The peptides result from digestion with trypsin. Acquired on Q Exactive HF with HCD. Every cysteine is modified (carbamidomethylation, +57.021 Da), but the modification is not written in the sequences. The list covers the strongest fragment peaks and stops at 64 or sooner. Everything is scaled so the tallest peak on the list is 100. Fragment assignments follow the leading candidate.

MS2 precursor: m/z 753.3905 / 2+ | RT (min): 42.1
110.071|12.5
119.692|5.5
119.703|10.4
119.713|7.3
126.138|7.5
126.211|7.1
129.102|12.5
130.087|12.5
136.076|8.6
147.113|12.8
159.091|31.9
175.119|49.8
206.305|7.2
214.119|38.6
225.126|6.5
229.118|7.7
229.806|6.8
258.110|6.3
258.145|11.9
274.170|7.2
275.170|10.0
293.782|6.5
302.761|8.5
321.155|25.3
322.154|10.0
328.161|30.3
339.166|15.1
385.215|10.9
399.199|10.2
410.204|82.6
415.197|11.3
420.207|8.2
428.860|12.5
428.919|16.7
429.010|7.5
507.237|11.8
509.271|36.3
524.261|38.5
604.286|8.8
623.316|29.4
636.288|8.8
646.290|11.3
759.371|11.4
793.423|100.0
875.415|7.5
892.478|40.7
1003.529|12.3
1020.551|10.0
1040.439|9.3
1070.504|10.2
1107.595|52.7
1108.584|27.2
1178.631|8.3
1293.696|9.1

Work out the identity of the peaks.
mz,ion
793.423,y7
1107.595,y10
892.478,y8
214.119,b2
328.161,b3
623.316,y5
147.113,y1
129.102,y1-H2O
130.087,y1-NH3
1003.529,y9-NH3
258.145,y2-NH3
399.199,b4
1020.551,y9
275.170,y2
136.076,Y immonium
1178.631,y11

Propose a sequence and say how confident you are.
VNNASQVGLGYQQK
ID confidence: 99%